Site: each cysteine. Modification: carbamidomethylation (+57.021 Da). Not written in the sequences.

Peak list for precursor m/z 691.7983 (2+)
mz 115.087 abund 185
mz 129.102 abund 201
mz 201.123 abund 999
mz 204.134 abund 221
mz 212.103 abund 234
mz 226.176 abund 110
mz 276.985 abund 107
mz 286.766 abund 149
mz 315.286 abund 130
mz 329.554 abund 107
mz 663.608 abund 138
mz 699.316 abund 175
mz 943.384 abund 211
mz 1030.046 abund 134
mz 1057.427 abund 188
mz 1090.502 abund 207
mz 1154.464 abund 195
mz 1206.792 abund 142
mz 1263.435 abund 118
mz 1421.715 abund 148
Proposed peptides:
* DIPNEDNAM[Oxidation]YGK (confidence 90%)
Mods: oxidation on M9 | Calculated mass: 1381.5820 Da | Precursor mass error: +0.0 ppm | Explained intensity: 59% | Order not shown by the fragments: D1-I2, E5-D6, N7-Y10, G11-K12
Ions assigned: [(201.123, "a2"), (212.103, "internal PN"), (204.134, "y2"), (943.384, "y8"), (129.102, "y1-H2O"), (1154.464, "y10"), (1057.427, "y9"), (699.316, "y6")]

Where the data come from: The study covers Leishmania tarentolae and Trypanosoma cruzi cruzi. Proteolysis was carried out with trypsin. Instrument = Q Exactive.